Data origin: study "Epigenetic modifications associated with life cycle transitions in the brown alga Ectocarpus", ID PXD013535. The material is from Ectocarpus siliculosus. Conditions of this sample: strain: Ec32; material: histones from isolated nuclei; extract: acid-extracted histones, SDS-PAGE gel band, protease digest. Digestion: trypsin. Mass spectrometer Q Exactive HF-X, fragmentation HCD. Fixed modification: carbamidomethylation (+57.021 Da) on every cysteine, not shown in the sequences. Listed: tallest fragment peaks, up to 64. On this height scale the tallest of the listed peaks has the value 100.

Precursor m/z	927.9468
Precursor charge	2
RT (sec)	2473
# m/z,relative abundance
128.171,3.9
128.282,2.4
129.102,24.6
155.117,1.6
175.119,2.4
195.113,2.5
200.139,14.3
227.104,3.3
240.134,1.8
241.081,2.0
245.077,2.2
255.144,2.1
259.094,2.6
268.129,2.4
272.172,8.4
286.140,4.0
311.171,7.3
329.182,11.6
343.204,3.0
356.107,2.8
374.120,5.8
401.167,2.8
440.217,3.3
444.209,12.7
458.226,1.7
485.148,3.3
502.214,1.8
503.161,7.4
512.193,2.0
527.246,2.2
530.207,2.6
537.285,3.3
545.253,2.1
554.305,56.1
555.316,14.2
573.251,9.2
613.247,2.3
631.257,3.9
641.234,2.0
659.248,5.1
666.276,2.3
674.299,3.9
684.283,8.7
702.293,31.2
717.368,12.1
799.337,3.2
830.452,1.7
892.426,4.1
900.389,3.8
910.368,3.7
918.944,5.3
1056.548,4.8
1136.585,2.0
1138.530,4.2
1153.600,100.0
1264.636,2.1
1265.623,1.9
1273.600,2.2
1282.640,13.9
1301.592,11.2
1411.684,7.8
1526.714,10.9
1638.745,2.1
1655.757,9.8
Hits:
#1 AKEDEEPEPLYPNAPR (prob. 99%)
Modified residues: none; Calculated monoisotopic mass: 1853.8796 Da; Mass error: -0.3 ppm; Explained intensity: 78%; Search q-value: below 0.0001; Neutral mass: 1853.879 Da
Assignments: y(1) (175.12), b(2) (200.14), int. EP (227.10), int. EE-18 (241.08), int. ED (245.08), y(2)-17 (255.14), int. EE (259.09), y(2) (272.17), b(3)-18 (311.17), b(3) (329.18), int. EDE-18 (356.11), int. EDE (374.12), b(4) (444.21), int. KEDE (502.21), int. EDEE (503.16), a(5) (545.25), y(5) (554.31), b(5) (573.25), a(6) (674.30), b(6)-18 (684.28), b(6) (702.29), y(6) (717.37), y(7) (830.45), y(15)^2 (892.43), parent-18^2 (918.94), y(9) (1056.55), b(10) (1138.53), y(10) (1153.60), y(11)-18 (1264.64), y(11)-17 (1265.62), a(11) (1273.60), y(11) (1282.64), b(11) (1301.59), y(12) (1411.68), y(13) (1526.71), y(14) (1655.76)